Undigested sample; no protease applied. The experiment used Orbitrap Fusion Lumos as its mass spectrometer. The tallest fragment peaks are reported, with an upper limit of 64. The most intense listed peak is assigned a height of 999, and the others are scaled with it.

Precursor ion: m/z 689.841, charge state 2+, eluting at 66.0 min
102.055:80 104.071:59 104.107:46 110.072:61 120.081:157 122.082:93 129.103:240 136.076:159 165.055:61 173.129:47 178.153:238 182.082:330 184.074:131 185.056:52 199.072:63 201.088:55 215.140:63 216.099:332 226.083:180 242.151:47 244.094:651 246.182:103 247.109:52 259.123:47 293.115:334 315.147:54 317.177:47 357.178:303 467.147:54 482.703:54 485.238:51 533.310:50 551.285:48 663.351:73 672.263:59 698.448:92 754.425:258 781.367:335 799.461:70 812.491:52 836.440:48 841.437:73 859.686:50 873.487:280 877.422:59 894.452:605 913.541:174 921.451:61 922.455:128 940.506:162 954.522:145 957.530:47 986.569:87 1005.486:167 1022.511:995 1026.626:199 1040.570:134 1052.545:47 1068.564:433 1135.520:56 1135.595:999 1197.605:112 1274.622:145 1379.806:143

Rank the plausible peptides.
NELQLRWQEY
ID confidence: confident

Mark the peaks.
182.082 is y1+, 781.367 is y5+, 894.452 is y6+, 1022.511 is y7+, 1135.595 is y8+, 244.094 is b2+, 357.178 is b3+, 485.238 is b4+, 754.425 is b6+, 940.506 is b7+, 1068.564 is b8+, 1197.605 is b9+, 293.115 is y2-H2O+, 877.422 is y6-NH3+, 1005.486 is y7-NH3+, 226.083 is b2-H2O+, 216.099 is a2+, 1040.570 is a8+, 242.151 is internal LQ, 315.147 is internal WQ, 102.055 is E immonium, 136.076 is Y immonium